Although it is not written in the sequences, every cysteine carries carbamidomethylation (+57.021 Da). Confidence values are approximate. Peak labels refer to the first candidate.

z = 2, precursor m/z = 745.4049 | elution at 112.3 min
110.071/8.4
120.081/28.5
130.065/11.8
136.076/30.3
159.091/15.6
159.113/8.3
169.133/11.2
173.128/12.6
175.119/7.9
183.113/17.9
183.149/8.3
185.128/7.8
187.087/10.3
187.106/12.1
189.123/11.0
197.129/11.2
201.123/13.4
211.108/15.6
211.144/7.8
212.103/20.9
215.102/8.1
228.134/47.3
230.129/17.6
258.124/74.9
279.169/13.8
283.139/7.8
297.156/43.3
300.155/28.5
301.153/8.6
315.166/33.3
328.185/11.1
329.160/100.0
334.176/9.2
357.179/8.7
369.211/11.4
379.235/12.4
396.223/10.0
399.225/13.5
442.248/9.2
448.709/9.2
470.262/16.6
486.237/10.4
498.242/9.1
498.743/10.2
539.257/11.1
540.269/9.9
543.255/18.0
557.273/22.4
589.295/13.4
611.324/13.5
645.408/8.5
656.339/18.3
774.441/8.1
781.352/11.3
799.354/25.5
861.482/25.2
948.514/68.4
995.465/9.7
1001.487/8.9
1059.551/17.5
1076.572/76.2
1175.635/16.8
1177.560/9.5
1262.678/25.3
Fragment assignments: {"y2": 279.169, "y5": 645.408, "y7": 861.482, "y8": 948.514, "y9": 1076.572, "y10": 1175.635, "y11": 1262.678, "b2": 228.134, "b3": 315.166, "y9-NH3": 1059.551, "b2-NH3": 211.108, "b3-H2O": 297.156, "b4-H2O": 396.223, "immonium F": 120.081}
Sequence: LNSVQSSERPLFL
Conf.: very high, 99%
Molecular formula: C66H108N18O21; Theoretical neutral mass: 1488.7936 Da; Mass error: +1.1 ppm; Matched intensity: 35%; Backbone bonds with an ion: 7 of 12; Protein: Fatty acid synthase (FASN, P49327); Location: 2234-2246; Protein's organism: Homo sapiens; Measured neutral mass: 1488.795 Da; Residues the ladder does not order: L1-N2, S7-E8, R9-L11, F12-L13

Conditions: Organism of origin: Homo sapiens. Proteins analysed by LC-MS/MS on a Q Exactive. Conditions of this sample: method: Q Exactive, LC-MS/MS. Fragmentation was carried out by HCD.